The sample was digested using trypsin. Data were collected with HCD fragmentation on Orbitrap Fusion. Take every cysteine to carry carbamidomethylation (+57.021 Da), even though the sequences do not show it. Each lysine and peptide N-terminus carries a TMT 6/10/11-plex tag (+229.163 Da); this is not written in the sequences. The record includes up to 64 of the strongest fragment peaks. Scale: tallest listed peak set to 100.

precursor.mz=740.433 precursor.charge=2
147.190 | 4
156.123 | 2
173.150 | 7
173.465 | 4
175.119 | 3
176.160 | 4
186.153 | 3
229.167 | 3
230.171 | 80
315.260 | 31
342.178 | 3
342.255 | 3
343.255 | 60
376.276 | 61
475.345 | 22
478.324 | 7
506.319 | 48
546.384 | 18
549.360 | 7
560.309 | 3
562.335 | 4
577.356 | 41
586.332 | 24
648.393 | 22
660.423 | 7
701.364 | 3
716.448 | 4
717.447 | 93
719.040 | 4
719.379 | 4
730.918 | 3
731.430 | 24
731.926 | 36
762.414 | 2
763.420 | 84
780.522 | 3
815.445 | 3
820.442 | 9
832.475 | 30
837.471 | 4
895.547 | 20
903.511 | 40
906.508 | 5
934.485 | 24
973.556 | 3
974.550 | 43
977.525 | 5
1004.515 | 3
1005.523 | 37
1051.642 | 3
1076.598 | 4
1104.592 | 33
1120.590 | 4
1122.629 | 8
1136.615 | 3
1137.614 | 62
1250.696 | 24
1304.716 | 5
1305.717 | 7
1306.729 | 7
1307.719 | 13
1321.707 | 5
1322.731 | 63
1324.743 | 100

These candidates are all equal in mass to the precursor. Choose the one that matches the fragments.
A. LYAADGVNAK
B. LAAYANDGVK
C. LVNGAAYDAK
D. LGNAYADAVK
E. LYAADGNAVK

Select E (LYAADGNAVK). Count of matched b and y ions: 14 for A, 8 for B, 5 for C, 8 for D and 18 for E.

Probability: 99%
Peak assignments: 230.171 is cleaved tag | 315.260 is a1 | 342.178 is GNAV internal | 343.255 is b1 | 376.276 is y1 | 475.345 is y2 | 478.324 is a2 | 506.319 is b2 | 546.384 is y3 | 549.360 is a3 | 560.309 is y9-H2O^2+ | 577.356 is b3 | 648.393 is b4 | 660.423 is y4 | 717.447 is y5 | 731.430 is precursor-H2O^2+ | 731.926 is precursor-NH3^2+ | 763.420 is b5 | 815.445 is y6-NH3 | 820.442 is b6 | 832.475 is y6 | 903.511 is y7 | 934.485 is b7 | 974.550 is y8 | 977.525 is a8 | 1005.523 is b8 | 1076.598 is a9 | 1104.592 is b9 | 1120.590 is y9-NH3 | 1137.614 is y9